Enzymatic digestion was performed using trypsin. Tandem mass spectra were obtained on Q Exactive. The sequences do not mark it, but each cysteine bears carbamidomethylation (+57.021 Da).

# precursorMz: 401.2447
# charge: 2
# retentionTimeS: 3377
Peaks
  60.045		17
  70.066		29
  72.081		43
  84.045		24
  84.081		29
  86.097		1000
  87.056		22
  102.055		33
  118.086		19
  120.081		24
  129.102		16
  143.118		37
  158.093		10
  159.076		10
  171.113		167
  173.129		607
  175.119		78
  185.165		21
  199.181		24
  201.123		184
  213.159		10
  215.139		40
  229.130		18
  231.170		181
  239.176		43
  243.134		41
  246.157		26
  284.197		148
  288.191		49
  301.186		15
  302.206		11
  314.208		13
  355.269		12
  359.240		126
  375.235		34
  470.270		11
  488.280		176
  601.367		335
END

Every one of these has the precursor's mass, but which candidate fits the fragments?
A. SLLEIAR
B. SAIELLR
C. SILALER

Answer: A

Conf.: 0.99
Matched peaks: 86.10 [immonium L/I], 173.13 [a2], 601.37 [y5], 201.12 [b2], 488.28 [y4], 359.24 [y3], 175.12 [y1], 243.13 [internal LE], 215.14 [internal LE-CO], 102.06 [immonium E], 246.16 [y2], 84.05 [immonium E-H2O], 229.13 [y2-NH3], 60.05 [a1], 301.19 [y5^2], 314.21 [b3], 470.27 [y4-H2O], 158.09 [y1-NH3]